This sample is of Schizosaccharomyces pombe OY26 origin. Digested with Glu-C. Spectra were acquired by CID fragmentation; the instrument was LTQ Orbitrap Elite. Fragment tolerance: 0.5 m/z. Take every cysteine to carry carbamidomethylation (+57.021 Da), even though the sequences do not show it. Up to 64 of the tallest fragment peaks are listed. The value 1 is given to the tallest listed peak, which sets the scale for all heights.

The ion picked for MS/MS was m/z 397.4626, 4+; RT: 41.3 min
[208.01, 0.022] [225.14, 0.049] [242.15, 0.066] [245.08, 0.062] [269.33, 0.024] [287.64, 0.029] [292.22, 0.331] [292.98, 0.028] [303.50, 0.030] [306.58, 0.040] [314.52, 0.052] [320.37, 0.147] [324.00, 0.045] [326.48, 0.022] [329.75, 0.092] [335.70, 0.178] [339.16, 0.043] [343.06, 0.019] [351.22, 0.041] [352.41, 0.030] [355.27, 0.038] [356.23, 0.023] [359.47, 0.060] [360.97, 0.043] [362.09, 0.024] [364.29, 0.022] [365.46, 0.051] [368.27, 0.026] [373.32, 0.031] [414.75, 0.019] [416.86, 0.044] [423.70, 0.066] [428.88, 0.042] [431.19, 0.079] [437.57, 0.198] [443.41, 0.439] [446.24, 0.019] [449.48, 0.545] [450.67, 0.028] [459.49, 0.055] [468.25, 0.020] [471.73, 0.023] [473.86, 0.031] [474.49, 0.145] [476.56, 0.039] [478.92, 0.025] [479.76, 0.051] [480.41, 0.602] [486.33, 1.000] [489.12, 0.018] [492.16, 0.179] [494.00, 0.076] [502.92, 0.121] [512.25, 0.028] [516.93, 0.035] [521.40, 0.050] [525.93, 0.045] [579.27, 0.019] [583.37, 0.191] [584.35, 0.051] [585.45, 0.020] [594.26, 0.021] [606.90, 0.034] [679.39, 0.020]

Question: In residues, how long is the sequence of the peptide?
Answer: The peptide is 15 residues long.

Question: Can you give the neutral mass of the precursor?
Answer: Evaluating 4 × (m/z − 1.00728) gives 1585.821 Da.

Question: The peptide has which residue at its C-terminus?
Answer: The residue is glutamate (E).

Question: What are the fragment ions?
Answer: b2 at 242.15; y2 at 245.08; y5++ at 292.22; y6++ or b10+++ at 335.70; y3 at 373.32; y13+++ at 449.48; y4 at 486.33; y14+++ at 492.16; b10++ at 502.92; y5 at 583.37; y5 13C at 584.35

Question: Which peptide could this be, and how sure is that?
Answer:
#1 LQGTHSVHGSPLKPE [firm, 99%]

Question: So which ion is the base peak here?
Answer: That's y4 at m/z 486.33, in other words the last 4 residues (LKPE), charge 1+.

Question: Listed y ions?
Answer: y2, y3, y4, y5, y13 and y14.

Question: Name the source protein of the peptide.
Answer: Probable transketolase (SPBC2G5.05, Q9URM2), residues 261 to 275.